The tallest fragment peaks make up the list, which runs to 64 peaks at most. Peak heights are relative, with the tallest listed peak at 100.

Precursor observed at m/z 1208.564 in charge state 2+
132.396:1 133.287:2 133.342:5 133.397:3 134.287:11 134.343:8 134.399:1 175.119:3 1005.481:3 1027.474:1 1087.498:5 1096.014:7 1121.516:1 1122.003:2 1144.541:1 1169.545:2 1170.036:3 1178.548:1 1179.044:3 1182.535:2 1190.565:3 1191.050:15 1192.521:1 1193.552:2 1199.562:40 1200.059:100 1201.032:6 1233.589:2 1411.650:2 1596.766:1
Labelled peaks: 175.119: y1, 1005.481: y10, 1027.474: y18++, 1087.498: y19-NH3++, 1096.014: y19++, 1121.516: b20++, 1144.541: y20++, 1199.562: parent-H2O++, 1200.059: parent-NH3++, 1233.589: y12, 1411.650: b11, 1596.766: y15-NH3
Putative IDs: {"QPHNYYSHRVENVASSSGPMR": 0.90}
Mods: none
Calculated monoisotopic mass: 2415.1138 Da
Bonds covered: 6 of 20
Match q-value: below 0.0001
Protein match: Laminin subunit beta-3 (LAMB3, Q13751)
Position in protein: 73-93
Protein's organism: Homo sapiens
Neutral mass: 2415.113 Da
Residues the ladder does not order: N4-R9, V10-E11, N12-M20

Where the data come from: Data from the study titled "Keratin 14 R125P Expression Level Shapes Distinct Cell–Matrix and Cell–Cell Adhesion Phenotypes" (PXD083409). The sample was obtained from Homo sapiens. The sample: material: integrin adhesion complexes from keratinocytes; time: 72 h culture; extract: DTBP-crosslinked integrin adhesion complex isolation, in-gel trypsin digestion. The protease used was trypsin. The instrument was Q Exactive HF.